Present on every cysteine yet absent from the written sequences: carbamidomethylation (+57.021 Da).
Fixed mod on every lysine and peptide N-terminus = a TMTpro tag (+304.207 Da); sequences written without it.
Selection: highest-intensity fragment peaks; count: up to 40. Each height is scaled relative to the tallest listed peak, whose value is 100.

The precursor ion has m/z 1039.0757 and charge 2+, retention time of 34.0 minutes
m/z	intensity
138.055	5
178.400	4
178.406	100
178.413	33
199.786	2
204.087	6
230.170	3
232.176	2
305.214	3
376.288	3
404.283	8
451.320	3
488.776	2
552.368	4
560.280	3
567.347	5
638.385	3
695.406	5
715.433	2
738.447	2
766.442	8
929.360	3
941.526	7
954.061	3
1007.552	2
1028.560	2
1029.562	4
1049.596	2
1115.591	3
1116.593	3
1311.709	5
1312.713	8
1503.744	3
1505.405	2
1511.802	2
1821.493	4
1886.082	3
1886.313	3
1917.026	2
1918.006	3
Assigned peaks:
305.214  whole tag
376.288  a1
404.283  b1
451.320  y1
552.368  y2
567.347  b2
638.385  b3
695.406  b4
715.433  y3
738.447  a5
766.442  b5
941.526  y5
1028.560  y6
1049.596  b8
1115.591  y7
1116.593  y7 iso1
1311.709  y9
Possible sequences:
* VYAGAPVSSPEYTK	confident
PTMs: only the fixed ones | Molecular formula: C83[13C]14H151N17[15N]4O28 | Precursor mass error: -1.0 ppm | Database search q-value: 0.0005 | Source protein: Ubiquitin-conjugating enzyme E2 K (UBE2K, P61086) | Residues: 151-164 | Taxon: Homo sapiens | Specificity: one end was not made by the enzyme | Stretches of unproven order: P6-V7, P10-E11

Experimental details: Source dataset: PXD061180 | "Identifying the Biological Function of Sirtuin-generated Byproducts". Sample origin: Homo sapiens. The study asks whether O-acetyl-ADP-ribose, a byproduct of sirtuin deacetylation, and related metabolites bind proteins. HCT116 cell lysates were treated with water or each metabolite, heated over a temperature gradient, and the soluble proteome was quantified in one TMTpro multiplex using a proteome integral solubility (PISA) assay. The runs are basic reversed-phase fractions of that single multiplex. The digestion used trypsin. These are HCD spectra acquired on Orbitrap Fusion Lumos.